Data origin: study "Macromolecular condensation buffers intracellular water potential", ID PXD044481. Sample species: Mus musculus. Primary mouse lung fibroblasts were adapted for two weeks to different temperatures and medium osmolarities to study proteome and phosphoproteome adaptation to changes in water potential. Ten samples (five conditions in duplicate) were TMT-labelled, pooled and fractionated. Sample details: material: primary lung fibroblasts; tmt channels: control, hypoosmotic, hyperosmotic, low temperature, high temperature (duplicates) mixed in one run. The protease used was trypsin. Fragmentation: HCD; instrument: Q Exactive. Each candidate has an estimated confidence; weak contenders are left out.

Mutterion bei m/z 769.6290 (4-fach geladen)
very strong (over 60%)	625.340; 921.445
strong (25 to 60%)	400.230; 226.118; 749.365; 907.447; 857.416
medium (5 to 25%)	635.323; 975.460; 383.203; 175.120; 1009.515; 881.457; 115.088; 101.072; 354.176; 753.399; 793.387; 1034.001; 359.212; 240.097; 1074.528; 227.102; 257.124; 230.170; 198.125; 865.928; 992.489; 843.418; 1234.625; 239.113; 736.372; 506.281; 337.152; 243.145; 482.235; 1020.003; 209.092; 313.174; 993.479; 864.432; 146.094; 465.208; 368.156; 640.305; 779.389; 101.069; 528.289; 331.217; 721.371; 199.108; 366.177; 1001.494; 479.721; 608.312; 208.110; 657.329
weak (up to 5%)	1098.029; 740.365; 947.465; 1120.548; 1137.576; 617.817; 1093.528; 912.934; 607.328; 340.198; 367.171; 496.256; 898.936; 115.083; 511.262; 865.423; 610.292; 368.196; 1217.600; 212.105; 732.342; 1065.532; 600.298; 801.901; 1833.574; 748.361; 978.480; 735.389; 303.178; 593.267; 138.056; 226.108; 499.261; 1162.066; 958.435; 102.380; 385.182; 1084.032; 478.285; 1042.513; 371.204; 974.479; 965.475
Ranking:
* [+229.1629]-EFENPEVPREEQQPQQQQPQPQR [very high]
PTMs: a TMT 6/10/11-plex tag on the N-terminus | Elemental formula: C128[13C]4H204N39[15N]O45 | Theoretical neutral mass: 3074.5009 Da | Precursor error: -4.5 ppm | Share of listed intensity explained: 74% | Bond coverage: 18 of 22 | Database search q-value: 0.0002 | From protein: Double-strand-break repair protein rad21 homolog (Rad21, Q61550)
Marked peaks: 175.120 is y1, 303.178 is y2, 400.230 is y3, 528.289 is y4, 625.340 is y5, 313.174 is y5 2+, 753.399 is y6, 881.457 is y7, 1009.515 is y8, 1137.576 is y9, 1234.625 is y10, 617.817 is y10 2+, 1001.494 is y16 2+, 359.212 is b1, 506.281 is b2, 635.323 is b3, 749.365 is b4, 975.460 is b6, 1074.528 is b7, 793.387 is b11 2+, 857.416 is b12 2+, 921.445 is b13 2+, 1034.001 is b15 2+, 1098.029 is b16 2+, 1162.066 is b17 2+, 383.203 is y3-NH3, 511.262 is y4-NH3, 608.312 is y5-NH3, 736.372 is y6-NH3, 864.432 is y7-NH3, 992.489 is y8-NH3, 1120.548 is y9-NH3, 1217.600 is y10-NH3, 1042.513 is y17-NH3 2+, 732.342 is b4-NH3, 958.435 is b6-NH3, 912.934 is b13-NH3 2+, 331.217 is a1, 478.285 is a2, 607.328 is a3, 721.371 is a4, 947.465 is a6, 198.125 is internal QP-CO, 199.108 is internal PE-CO, 209.092 is internal PE-H2O, 212.105 is internal NP, 226.118 is internal QP, 227.102 is internal PE, 257.124 is internal QQ, 354.176 is internal QQP, 385.182 is internal QQQ, 482.235 is internal QQPQ, 610.292 is internal PQQQQ, 640.305 is internal PREEQ, 230.170 is tag ion